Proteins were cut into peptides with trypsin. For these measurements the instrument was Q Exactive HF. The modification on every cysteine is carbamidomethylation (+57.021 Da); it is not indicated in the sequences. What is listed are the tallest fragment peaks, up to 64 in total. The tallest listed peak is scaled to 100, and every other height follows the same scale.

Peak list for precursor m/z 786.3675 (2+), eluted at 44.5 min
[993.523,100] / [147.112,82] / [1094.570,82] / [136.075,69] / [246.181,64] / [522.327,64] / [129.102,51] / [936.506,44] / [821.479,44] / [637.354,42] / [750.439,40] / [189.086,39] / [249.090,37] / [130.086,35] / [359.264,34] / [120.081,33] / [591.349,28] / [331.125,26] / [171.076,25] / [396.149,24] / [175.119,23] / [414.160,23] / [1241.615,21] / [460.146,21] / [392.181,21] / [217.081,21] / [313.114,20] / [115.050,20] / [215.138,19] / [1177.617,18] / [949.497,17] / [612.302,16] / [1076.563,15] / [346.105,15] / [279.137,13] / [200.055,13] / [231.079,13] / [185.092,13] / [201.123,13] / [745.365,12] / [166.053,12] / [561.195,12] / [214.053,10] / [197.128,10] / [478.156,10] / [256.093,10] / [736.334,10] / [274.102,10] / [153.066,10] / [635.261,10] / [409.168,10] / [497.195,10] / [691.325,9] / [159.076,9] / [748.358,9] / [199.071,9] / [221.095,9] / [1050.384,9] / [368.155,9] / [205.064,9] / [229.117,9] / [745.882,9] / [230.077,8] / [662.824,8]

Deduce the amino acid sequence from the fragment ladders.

Charge 2+ and m/z 786.3675 put the neutral mass of the precursor at 1570.720 Da.

y-ion ladder, read starting at the C-terminus, from H2O plus a proton (19.018):
y1 147.112: +128.094 = K
y2 246.181: +99.069 = V
y3 359.264: +113.083 = L/I
y4 522.327: +163.063 = Y
y5 637.354: +115.027 = D
y6 750.439: +113.085 = L/I
y7 821.479: +71.040 = A
y8 936.506: +115.027 = D
y9 993.523: +57.017 = G
y10 1094.570: +101.047 = T
y11 1241.615: +147.045 = M(+15.99)
What remains between the final y ion and the whole peptide (MH+)? 330.11 = a gap, not read here

In the b series, reading runs from the N-terminus and begins at a proton (1.007):
b 115.050: +114.043 = perhaps N, or G + G
b 230.077: +115.027 = perhaps D
b 331.125: +101.048 = T
b 478.156: +147.031 = M(+15.99)

That gives {114.043}{115.027}TM(ox)TGDALDYLVK; these steps do not settle the rest. Mass does not tell L from I, so L stands for either.

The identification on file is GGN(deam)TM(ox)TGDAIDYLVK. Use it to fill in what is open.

GG weighs 114.043, for the gap of 114.043.
N(deam) weighs 115.027, for the gap of 115.027.
The whole peptide comes to 1570.718 Da, against 1570.720 measured.

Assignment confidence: 98%
Ions assigned:
b2	115.050
y1-H2O	129.102
y1-NH3	130.086
imm Y	136.075
y1	147.112
internal TG	159.076
internal N(deam)T-CO	189.086
internal N(deam)T-H2O	199.071
internal ID-CO	201.123
internal N(deam)T	217.081
internal TM(ox)-CO	221.095
internal ID	229.117
b3	230.077
internal TM(ox)-H2O	231.079
y2	246.181
internal TM(ox)	249.090
internal GN(deam)T-H2O	256.093
internal GN(deam)T	274.102
b4-H2O	313.114
b4	331.125
y3	359.264
internal IDY	392.181
b5-CH4SO	414.160
b5-H2O	460.146
b5	478.156
y4	522.327
b6-H2O	561.195
y11-H2O²⁺	612.302
y5	637.354
y12-H2O²⁺	662.824
y6	750.439
y7	821.479
y8	936.506
y9	993.523
y10-H2O	1076.563
y10	1094.570
y11	1241.615